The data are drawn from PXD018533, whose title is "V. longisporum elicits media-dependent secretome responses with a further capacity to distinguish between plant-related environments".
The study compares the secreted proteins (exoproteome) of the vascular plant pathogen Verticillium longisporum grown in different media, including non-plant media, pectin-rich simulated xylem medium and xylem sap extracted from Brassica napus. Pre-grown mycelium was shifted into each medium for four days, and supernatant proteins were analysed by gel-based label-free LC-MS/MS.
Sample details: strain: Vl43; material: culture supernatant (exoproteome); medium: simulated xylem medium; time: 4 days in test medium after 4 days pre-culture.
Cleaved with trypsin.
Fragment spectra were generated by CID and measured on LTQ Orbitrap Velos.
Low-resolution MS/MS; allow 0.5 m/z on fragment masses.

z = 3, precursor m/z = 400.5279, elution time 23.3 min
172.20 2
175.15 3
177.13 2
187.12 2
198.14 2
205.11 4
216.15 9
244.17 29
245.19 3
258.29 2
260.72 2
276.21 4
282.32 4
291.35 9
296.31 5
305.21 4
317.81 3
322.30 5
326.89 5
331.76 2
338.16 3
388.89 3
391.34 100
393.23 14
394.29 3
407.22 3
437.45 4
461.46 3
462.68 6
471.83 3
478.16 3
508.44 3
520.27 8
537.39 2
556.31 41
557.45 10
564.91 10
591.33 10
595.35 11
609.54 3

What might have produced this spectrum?
AWHTLADEEK
Conf.: very strong, 99%
Not ruled out: -

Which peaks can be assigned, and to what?
276.21 [y_2]; 305.21 [b_5^2]; 471.83 [y_8^2]; 520.27 [y_4]; 564.91 [y_9^2]; 591.33 [y_5]

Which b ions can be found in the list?
b5.

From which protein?
Tyrosinase copper-binding domain-containing protein (BN1723_012874, A0A0G4LMV7), residues 39 to 48 (not unique: other genes encoding it, 3).

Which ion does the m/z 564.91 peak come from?
Ion: y_9^2. m/z: 564.91. Corresponds to the last 9 residues (WHTLADEEK), charge 2+.